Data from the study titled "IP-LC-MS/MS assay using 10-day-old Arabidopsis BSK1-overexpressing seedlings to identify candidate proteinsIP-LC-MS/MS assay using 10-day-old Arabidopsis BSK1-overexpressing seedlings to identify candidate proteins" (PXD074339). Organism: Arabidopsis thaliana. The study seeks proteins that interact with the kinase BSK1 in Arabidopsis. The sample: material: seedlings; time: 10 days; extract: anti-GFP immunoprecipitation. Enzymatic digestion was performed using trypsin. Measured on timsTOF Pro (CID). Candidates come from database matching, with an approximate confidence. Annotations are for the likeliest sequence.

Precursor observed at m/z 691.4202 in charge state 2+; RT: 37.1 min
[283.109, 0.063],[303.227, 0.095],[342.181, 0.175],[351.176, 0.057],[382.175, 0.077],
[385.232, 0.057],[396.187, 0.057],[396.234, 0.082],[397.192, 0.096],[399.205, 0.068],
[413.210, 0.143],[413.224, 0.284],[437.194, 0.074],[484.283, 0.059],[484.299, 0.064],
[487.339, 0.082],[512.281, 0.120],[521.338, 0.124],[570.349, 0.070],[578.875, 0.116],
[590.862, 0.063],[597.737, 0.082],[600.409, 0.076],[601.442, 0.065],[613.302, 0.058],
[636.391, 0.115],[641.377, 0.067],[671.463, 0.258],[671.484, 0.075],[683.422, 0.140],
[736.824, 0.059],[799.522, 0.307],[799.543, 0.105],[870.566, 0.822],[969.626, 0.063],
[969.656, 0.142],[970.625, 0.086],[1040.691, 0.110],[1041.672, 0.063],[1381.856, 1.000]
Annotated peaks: y(4) at 487.339; y(5) +L at 600.409; y(6) +A at 671.463; y(7) +Q at 799.522; y(8) +A at 870.566; y(9) +V at 969.626; b(3) +INN at 342.181; b(4) +A at 413.210; b(5) +V at 512.281; b(4)-17 at 396.187; internal-NNAV at 399.205
Best candidate: INNAVAQALLAKR - confident
Modified residues: none
Share of listed intensity explained: 38%
Cleavages seen: 7 of 12
Neutral mass: 1380.826 Da
Residues whose order the peaks leave open: I1-N3, L10-R13